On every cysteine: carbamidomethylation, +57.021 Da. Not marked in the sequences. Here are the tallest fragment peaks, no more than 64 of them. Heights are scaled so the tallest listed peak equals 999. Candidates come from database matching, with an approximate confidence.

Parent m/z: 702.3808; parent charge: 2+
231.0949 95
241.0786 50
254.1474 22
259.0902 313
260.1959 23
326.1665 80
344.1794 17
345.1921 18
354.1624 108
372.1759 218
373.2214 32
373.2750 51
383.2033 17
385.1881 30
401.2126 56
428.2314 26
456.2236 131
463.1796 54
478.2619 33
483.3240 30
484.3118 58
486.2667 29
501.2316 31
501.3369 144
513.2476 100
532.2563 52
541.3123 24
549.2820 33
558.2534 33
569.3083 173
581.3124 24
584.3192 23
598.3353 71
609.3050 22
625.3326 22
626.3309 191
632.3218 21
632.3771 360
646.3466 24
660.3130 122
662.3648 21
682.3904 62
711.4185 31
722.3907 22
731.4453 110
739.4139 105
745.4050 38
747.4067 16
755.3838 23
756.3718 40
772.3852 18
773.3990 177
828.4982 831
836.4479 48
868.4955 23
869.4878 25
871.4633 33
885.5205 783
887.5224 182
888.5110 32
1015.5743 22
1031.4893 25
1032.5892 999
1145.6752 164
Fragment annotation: {"260.1959": "y_2 +LK", "373.2750": "y_3 +I", "501.3369": "y_4 +Q", "632.3771": "y_5 +M", "731.4453": "y_6 +V", "828.4982": "y_7 +P", "885.5205": "y_8 +G", "1032.5892": "y_9 +F", "1145.6752": "y_10 +I", "259.0902": "b_2 +EE", "372.1759": "b_3 +I", "772.3852": "b_7", "1031.4893": "b_9 +MQ", "483.3240": "y_4-H2O", "484.3118": "y_4-NH3", "868.4955": "y_8-NH3", "241.0786": "b_2-H2O", "354.1624": "b_3-H2O", "501.2316": "b_4-H2O", "558.2534": "b_5-H2O", "231.0949": "a_2", "344.1794": "a_3", "254.1474": "int. GPV", "385.1881": "int. GPVM", "456.2236": "int. PVMQ", "569.3083": "int. PVMQI", "682.3904": "int. PVMQIL"}
Top hit: EEIFGPVMQILK
P(correct): 0.99
PTMs: none; Chemical formula: C65H106N14O18S; Mass error: -4.3 ppm; Backbone bonds with an ion: 9 of 11; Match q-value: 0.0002; Protein match: Aldehyde dehydrogenase, mitochondrial (Aldh2, P47738); Residues: 417-428; Protein's organism: Mus musculus; Stretches of unproven order: L11-K12

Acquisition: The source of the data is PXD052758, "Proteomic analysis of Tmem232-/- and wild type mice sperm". The biological material was derived from Mus musculus. Recorded for this sample: material: sperm from caudal epididymis; time: 8 weeks old; multiplexed genotypes: Tmem232 knockout and wild type. Digestion: trypsin. The mass spectrometer was timsTOF Pro. Peaks come from MaxQuant's processed lists, in which most multiply charged fragments are given as 1+.